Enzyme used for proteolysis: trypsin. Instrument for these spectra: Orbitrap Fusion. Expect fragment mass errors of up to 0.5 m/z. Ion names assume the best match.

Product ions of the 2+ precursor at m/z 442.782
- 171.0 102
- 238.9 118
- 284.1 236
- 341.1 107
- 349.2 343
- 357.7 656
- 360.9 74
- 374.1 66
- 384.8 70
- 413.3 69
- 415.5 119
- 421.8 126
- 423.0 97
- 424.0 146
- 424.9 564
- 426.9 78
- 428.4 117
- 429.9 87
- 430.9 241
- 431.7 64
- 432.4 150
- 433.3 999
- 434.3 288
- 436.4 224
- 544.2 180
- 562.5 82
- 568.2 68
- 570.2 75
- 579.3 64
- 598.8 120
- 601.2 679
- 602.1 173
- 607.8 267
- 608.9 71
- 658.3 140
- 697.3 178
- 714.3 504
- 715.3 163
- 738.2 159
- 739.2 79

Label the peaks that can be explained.
374.1 y_3 +QVK | 544.2 y_5 +GL | 601.2 y_6 +G | 714.3 y_7 +L | 357.7 y_7++ | 171.0 b_2 +GL | 284.1 b_3 +L | 341.1 b_4 +G | 738.2 b_8 | 697.3 y_7-NH3 | 433.3 precursor-H2O++ | 602.1 y_6 iso1 | 715.3 y_7 iso1 | 739.2 b_8 iso1

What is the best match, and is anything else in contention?
GLLGGLQVK
How sure: very strong, 98%